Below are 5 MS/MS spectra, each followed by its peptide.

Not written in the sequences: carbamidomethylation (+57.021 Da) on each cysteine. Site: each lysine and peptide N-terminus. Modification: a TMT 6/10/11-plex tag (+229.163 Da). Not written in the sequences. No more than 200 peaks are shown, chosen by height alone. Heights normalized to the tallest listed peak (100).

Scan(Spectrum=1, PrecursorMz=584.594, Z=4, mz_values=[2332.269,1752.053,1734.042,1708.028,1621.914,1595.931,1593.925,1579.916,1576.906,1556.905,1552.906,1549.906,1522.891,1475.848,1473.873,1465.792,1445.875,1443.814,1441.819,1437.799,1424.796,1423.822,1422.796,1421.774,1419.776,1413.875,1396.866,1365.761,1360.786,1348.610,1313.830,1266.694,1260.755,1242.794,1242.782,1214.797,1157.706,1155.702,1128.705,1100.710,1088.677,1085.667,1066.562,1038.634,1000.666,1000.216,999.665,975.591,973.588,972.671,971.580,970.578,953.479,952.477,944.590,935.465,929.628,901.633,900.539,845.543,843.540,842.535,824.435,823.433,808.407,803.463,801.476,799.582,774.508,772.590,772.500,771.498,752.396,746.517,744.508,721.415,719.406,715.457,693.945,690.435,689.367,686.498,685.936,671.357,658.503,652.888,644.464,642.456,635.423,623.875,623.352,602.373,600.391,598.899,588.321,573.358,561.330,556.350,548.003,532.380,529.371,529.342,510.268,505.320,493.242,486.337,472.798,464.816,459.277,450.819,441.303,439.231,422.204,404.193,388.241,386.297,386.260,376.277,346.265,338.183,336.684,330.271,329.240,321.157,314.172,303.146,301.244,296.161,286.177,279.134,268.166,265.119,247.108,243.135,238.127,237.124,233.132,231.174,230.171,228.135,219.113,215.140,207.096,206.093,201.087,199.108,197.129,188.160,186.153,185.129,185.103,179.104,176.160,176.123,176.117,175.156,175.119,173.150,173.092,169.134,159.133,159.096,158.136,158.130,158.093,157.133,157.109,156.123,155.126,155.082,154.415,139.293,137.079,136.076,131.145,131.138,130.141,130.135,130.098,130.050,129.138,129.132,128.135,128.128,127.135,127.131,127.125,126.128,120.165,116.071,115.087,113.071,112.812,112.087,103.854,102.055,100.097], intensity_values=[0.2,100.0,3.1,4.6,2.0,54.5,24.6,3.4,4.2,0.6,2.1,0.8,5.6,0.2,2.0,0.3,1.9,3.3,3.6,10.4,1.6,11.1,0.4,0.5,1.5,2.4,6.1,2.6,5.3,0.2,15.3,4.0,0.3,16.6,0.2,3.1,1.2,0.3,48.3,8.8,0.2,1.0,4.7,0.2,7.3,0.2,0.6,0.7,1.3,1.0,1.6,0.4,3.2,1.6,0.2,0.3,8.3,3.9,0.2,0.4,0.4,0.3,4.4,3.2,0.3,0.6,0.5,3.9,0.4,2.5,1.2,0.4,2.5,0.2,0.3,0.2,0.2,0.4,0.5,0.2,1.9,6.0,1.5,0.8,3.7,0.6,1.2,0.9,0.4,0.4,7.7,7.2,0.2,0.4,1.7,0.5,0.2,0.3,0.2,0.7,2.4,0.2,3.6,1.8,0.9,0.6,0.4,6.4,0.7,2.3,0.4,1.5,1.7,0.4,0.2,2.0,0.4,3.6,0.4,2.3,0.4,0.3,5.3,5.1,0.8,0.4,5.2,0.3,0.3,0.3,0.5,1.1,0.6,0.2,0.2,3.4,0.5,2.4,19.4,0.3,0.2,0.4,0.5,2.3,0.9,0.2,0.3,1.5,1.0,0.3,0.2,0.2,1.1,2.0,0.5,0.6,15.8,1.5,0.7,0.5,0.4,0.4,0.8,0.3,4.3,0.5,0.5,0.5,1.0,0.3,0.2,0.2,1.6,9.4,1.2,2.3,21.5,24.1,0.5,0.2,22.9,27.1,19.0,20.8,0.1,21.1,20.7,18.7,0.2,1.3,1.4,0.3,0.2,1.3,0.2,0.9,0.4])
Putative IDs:
  SAAETVTKGGIM(ox)LPEK	0.90
Modifications: oxidation on M12; Calculated mass: 2334.3437 Da; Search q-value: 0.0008; Protein: 10 kDa heat shock protein, mitochondrial (HSPE1, P61604)
Marked peaks:
129.132 reporter
130.135 reporter
129.138 reporter
130.141 reporter
127.131 reporter
128.128 reporter
127.125 reporter
230.171 whole tag
128.135 reporter
126.128 reporter
602.373 y3
1360.786 b10
376.277 y1
231.174 whole tag 13C
131.138 reporter
1473.873 b11
1445.875 a11
689.367 b5
505.320 y2
588.321 b4
131.145 reporter
102.055 imm. E
671.357 b5-H2O
459.277 b3
1556.905 b12-CH4SO
623.875 b8++
715.457 y4
388.241 b2
127.135 reporter

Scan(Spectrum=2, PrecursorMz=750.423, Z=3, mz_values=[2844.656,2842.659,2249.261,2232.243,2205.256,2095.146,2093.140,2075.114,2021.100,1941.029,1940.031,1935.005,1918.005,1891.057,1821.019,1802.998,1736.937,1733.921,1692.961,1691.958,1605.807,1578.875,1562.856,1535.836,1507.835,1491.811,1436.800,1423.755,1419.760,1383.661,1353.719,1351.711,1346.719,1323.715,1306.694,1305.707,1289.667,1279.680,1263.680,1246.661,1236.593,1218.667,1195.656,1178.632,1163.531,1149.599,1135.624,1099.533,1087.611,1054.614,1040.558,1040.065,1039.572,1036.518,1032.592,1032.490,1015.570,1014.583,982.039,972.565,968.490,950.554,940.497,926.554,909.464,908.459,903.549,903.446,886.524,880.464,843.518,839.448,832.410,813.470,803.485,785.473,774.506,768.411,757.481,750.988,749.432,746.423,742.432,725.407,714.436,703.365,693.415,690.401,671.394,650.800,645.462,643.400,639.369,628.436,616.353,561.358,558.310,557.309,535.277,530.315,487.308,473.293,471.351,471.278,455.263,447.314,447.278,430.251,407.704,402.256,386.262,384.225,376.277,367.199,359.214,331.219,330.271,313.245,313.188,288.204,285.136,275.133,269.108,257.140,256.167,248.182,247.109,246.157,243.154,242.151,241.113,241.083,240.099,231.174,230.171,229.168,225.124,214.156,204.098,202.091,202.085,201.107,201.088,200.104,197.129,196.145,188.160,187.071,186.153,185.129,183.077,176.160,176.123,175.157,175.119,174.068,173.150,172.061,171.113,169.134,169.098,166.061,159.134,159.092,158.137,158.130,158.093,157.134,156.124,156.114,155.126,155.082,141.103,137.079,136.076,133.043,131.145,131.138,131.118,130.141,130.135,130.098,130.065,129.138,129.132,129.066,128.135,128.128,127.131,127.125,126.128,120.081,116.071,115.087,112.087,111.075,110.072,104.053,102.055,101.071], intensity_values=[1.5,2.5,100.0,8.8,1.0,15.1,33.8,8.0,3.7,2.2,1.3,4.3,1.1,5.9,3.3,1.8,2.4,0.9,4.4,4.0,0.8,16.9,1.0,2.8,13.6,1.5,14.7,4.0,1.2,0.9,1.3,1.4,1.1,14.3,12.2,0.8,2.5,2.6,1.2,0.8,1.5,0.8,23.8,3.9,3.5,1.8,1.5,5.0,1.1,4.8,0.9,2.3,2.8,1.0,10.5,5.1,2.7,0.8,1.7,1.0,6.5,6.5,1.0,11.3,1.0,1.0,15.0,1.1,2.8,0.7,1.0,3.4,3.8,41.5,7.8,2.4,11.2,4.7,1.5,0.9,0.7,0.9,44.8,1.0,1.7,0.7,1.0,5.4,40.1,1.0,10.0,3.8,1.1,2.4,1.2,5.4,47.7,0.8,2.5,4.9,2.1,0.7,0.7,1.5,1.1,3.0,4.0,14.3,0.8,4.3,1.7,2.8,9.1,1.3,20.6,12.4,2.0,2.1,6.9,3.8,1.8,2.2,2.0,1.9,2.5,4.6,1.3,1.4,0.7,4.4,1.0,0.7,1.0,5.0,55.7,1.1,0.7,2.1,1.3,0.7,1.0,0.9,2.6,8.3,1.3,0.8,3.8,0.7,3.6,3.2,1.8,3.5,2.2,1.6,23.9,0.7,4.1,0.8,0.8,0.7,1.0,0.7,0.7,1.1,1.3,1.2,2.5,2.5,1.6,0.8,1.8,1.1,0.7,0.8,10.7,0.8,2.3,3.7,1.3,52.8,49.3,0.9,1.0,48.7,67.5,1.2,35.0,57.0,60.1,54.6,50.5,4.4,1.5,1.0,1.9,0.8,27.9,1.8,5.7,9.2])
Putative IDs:
  EAQLAALQYEEEKIR	0.99
Modifications: only the fixed ones; Calculated mass: 2248.2469 Da; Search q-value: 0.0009; Protein: DISP complex protein LRCH3 (LRCH3, Q96II8)
Marked peaks:
2249.261 prec
129.132 reporter
127.131 reporter
128.128 reporter
230.171 whole tag
127.125 reporter
130.141 reporter
126.128 reporter
130.135 reporter
129.138 reporter
558.310 b3
742.432 b5
813.470 b6
671.394 b4
128.135 reporter
175.119 y1
1195.656 y7
359.214 b1
1578.875 y11
903.549 y5
1436.800 y9
430.251 b2
1323.715 y8
1507.835 y10
331.219 a1
1306.694 y8-NH3
926.554 b7
774.506 y4
136.076 imm. Y
1032.592 y6
645.462 y3
101.071 imm. Q
200.104 internal AQ
313.188 internal AQL
1891.057 y14
102.055 imm. E
231.174 whole tag 13C
530.315 a3
1054.614 b8
1692.961 y12 13C
242.151 internal QL
402.256 a2
1691.958 y12
1178.632 y7-NH3
643.400 a4
288.204 y2
131.138 reporter
185.129 internal LA
384.225 internal AQLA
886.524 y5-NH3
1015.570 y6-NH3
256.167 internal LAA
158.093 y1-NH3
157.134 internal LA-CO
785.473 a6
628.436 y3-NH3
131.145 reporter
176.123 y1 13C
487.308 internal EK
214.156 internal QL-CO
112.087 imm. R-NH3
1802.998 y13-NH3
714.436 a5
757.481 y4-NH3
616.353 internal EEK
1419.760 y9-NH3
1346.719 b10
725.407 b5-NH3
201.107 internal AQ 13C
1305.707 y8-H2O
1014.583 y6-H2O
137.079 imm. Y 13C
243.154 internal QL 13C
471.351 internal KI

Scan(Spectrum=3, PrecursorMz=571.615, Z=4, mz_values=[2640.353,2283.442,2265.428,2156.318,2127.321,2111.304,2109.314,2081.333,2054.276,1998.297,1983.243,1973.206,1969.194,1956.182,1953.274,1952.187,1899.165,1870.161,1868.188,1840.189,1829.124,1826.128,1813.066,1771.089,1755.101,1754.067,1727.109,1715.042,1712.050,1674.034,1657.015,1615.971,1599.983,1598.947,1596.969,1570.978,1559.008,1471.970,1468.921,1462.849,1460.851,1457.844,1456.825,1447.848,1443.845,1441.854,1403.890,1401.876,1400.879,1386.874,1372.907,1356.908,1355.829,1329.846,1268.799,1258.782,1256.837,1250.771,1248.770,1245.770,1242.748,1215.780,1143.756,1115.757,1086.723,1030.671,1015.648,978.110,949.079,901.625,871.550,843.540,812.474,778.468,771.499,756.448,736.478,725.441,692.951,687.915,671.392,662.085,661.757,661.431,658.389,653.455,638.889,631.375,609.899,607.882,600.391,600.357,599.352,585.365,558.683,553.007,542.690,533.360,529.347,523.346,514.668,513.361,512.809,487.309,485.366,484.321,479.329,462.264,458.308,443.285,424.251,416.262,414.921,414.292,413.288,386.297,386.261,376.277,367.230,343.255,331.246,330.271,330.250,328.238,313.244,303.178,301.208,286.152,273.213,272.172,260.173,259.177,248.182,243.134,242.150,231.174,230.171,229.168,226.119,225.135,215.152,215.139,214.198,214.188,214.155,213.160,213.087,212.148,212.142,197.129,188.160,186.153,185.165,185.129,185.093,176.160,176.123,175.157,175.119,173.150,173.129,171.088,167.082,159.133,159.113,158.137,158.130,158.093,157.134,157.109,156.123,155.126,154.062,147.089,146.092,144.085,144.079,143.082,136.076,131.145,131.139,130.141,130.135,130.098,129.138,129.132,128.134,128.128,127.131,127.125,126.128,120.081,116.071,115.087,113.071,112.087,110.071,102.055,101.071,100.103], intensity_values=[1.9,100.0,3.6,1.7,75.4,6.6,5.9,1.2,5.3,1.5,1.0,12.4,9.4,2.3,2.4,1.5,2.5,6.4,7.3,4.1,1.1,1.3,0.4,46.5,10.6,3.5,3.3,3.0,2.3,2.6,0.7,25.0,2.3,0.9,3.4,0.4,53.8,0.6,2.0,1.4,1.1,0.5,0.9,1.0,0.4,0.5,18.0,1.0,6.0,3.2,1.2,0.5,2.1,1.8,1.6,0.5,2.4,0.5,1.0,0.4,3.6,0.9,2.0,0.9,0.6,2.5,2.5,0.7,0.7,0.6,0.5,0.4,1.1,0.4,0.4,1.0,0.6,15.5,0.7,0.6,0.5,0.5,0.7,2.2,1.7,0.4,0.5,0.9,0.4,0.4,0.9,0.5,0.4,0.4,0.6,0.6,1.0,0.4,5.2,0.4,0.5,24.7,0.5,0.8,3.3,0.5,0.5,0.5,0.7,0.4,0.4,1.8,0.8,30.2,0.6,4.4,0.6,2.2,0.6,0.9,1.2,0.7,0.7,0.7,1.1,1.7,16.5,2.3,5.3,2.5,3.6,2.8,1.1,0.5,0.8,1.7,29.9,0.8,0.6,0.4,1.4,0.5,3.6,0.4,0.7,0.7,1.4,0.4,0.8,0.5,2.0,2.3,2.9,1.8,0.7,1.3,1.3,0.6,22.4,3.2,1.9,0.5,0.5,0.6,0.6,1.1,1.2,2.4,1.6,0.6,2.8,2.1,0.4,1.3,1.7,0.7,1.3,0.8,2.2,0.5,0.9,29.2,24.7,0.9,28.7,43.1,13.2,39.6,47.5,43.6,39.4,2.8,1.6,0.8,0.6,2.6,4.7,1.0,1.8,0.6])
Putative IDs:
  ALVPDSVKKELLQR	0.99
Modifications: only the fixed ones; Calculated mass: 2282.4294 Da; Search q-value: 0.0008; Protein: Transcription and mRNA export factor ENY2 (ENY2, Q9NPA8)
Marked peaks:
2283.442 prec
1559.008 y9
127.131 reporter
1771.089 y11
127.125 reporter
129.132 reporter
128.128 reporter
126.128 reporter
414.292 b2
230.171 whole tag
130.141 reporter
129.138 reporter
513.361 b3
130.135 reporter
175.119 y1
301.208 b1
725.441 b5
128.134 reporter
1755.101 b10
1868.188 b11
1870.161 y12
2109.314 b13
273.213 a1
529.347 y4
386.297 a2
1840.189 a11
1754.067 y11-NH3
485.366 a3
1727.109 a10
185.165 internal LV-CO
1674.034 y10
112.087 imm. R-NH3
1015.648 y6
158.093 y1-NH3
286.152 y2-NH3
416.262 y3
101.071 imm. Q
231.174 whole tag 13C
658.389 y5
303.178 y2
1268.799 b8
213.087 internal PD
176.123 y1 13C
1372.907 y7
2081.333 a13
812.474 b6
102.055 imm. E
756.448 internal PDSVK
542.690 b9+++
1983.243 y13
600.391 internal KEL
131.139 reporter
242.150 internal LQ
487.309 internal KE
1657.015 y10-NH3
458.308 y7+++
185.093 internal PD-CO
661.757 y13+++
214.155 internal LQ-CO
213.160 internal LV
901.625 internal SVKK
558.683 y10+++
1471.970 y8
157.109 y1-H2O
215.139 internal EL-CO
197.129 internal VP
243.134 internal EL
131.145 reporter
771.499 y9-NH3++

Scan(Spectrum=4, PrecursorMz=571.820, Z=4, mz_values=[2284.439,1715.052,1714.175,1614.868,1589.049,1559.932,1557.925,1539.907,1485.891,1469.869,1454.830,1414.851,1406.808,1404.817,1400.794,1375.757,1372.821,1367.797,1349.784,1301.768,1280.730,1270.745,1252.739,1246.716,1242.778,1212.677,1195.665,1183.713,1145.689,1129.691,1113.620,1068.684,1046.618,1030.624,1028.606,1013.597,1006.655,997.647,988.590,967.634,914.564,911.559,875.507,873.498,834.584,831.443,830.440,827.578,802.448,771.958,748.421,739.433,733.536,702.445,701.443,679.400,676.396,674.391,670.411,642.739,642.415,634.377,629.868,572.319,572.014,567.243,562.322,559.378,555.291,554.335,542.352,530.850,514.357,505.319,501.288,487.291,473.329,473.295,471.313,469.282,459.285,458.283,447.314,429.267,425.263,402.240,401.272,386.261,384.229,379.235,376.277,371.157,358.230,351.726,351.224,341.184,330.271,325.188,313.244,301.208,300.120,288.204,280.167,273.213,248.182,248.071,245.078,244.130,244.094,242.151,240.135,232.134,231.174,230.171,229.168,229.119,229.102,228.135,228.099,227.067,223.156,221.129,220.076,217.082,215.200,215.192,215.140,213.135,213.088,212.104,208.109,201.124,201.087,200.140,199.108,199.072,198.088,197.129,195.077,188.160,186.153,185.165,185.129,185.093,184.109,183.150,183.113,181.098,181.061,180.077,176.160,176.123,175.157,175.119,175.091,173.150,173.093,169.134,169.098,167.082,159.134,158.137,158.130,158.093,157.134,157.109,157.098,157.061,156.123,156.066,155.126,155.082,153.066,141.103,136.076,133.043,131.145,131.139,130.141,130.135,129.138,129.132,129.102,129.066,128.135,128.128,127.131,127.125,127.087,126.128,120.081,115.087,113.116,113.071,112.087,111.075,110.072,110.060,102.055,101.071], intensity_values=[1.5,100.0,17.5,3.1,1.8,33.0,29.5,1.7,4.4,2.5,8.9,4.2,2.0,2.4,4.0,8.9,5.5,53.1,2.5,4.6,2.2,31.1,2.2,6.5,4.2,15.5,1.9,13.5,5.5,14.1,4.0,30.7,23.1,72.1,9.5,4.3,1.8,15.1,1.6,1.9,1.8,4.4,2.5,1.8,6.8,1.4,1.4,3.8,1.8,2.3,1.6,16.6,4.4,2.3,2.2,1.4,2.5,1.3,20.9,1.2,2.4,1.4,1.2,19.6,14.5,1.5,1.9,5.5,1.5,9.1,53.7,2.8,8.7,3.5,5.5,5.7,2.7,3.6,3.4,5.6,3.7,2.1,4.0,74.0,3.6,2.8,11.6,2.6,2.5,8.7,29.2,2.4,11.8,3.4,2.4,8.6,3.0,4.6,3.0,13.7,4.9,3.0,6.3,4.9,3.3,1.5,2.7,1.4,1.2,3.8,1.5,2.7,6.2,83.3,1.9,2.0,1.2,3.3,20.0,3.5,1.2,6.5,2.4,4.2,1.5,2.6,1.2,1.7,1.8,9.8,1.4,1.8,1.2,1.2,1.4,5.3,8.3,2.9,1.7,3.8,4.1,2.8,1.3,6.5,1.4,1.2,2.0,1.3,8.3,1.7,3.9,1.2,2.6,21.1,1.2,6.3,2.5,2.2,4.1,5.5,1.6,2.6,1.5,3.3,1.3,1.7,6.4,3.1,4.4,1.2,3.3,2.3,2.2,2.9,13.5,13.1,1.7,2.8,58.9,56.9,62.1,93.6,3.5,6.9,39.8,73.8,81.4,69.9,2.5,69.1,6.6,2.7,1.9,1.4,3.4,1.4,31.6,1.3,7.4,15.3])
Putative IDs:
  AGALQCSPSDAYTKK	0.99
Modifications: only the fixed ones; Calculated mass: 2283.2502 Da; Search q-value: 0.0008; Protein: Talin-1 (TLN1, Q9Y490)
Marked peaks:
129.132 reporter
230.171 whole tag
127.131 reporter
429.267 b3
128.128 reporter
127.125 reporter
126.128 reporter
129.138 reporter
130.141 reporter
130.135 reporter
542.352 b4
1367.797 y8
128.135 reporter
1270.745 y7
1068.684 y5
376.277 y1
670.411 b5
101.071 imm. Q
997.647 y4
301.208 b1
1183.713 y6
136.076 imm. Y
133.043 imm. C(cam)
358.230 b2
401.272 a3
1454.830 y9
514.357 a4
834.584 y3
231.174 whole tag 13C
273.213 a1
300.120 internal PSD
733.536 y2
242.151 internal GAL
1614.868 y10
131.139 reporter
1349.784 y8-H2O
642.415 a5
371.157 internal PSDA
1252.739 y7-H2O
802.448 a6
131.145 reporter
831.443 b6 13C
830.440 b6

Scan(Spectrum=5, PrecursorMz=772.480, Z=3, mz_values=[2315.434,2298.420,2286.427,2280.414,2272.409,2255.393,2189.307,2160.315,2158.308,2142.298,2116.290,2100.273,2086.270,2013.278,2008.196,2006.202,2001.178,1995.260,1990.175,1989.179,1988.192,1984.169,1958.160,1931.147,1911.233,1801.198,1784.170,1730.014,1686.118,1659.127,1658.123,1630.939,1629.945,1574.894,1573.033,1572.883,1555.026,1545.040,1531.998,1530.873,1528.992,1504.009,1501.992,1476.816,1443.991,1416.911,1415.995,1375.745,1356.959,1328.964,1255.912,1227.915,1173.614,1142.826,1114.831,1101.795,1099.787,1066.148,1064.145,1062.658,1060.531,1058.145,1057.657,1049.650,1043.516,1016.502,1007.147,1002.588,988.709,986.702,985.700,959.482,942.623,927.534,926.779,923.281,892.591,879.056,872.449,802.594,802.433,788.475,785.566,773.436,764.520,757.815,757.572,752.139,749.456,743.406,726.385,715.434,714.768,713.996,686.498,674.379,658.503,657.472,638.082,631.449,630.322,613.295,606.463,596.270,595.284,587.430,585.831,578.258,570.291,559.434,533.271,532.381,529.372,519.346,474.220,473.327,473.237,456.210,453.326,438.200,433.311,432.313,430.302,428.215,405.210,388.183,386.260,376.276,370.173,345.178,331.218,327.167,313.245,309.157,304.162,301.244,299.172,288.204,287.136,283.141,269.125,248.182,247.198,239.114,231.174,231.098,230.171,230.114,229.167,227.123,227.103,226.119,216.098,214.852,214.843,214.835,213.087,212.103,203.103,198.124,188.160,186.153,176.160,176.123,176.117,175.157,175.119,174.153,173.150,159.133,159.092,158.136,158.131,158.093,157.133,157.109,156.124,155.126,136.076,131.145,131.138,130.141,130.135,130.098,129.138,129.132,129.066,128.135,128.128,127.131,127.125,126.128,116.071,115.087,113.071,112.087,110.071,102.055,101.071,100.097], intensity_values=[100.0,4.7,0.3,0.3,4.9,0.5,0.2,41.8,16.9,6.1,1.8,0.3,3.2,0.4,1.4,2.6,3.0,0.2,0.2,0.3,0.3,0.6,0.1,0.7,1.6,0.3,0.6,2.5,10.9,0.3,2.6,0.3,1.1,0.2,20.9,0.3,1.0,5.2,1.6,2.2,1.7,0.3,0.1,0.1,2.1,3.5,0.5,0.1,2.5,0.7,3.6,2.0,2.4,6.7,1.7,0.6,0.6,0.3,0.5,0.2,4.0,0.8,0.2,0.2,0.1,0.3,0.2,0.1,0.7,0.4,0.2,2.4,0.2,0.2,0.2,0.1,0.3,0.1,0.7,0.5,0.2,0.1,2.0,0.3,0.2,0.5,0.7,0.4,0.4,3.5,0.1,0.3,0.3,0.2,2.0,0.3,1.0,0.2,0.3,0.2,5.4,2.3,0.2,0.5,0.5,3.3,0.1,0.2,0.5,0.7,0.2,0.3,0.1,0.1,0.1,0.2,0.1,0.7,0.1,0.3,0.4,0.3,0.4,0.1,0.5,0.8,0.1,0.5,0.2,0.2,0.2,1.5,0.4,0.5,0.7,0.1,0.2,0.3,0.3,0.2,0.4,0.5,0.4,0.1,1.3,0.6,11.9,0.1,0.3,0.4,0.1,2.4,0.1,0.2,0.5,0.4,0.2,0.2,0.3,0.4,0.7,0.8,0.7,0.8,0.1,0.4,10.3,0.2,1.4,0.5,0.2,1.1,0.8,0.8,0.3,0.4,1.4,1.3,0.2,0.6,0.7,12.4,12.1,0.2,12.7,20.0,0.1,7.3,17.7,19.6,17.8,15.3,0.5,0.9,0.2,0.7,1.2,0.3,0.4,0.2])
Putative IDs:
  KVVKITSEIPQTER	0.99
Modifications: only the fixed ones; Calculated mass: 2314.4193 Da; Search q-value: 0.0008; Protein: SAP domain-containing ribonucleoprotein (SARNP, P82979)
Marked peaks:
2315.434 prec
1573.033 b8
129.132 reporter
127.131 reporter
127.125 reporter
128.128 reporter
126.128 reporter
129.138 reporter
130.141 reporter
130.135 reporter
230.171 whole tag
1686.118 b9
175.119 y1
128.135 reporter
1142.826 b4
630.322 y5
1545.040 a8
1060.531 y9
1255.912 b5
743.406 y6
587.430 b1
1658.123 a9
1356.959 b6
1173.614 y10
959.482 y8
613.295 y5-NH3
1530.873 y11
1443.991 b7
1227.915 a5
686.498 b2
785.566 b3
1114.831 a4
1911.233 b11
327.167 internal PQT
231.174 whole tag 13C
1629.945 y12
1555.026 b8-H2O
658.503 a2
158.093 y1-NH3
176.123 y1 13C
388.183 y3-NH3
1328.964 a6
559.434 a1
112.087 imm. R-NH3
131.138 reporter
872.449 y7
456.210 internal PQTE
757.572 a3
304.162 y2
131.145 reporter
1415.995 a7
309.157 internal PQT-H2O
405.210 y3
101.071 imm. Q
157.109 y1-H2O
1630.939 y12 13C
1659.127 a9 13C
102.055 imm. E
287.136 y2-NH3
1995.260 b12-NH3
533.271 y4
1062.658 b13-NH3++
726.385 y6-NH3
428.215 y7-NH3++

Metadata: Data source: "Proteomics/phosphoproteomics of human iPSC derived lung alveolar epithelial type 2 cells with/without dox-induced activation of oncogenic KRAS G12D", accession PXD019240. The sample was sourced from Homo sapiens. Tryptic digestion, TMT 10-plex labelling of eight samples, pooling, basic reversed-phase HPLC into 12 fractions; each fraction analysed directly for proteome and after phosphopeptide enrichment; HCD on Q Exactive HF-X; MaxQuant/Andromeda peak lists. The protease here was trypsin. For these measurements the instrument was Q Exactive HF-X. Multiply charged fragments may be listed at their singly charged m/z, since the data were charge-deconvoluted.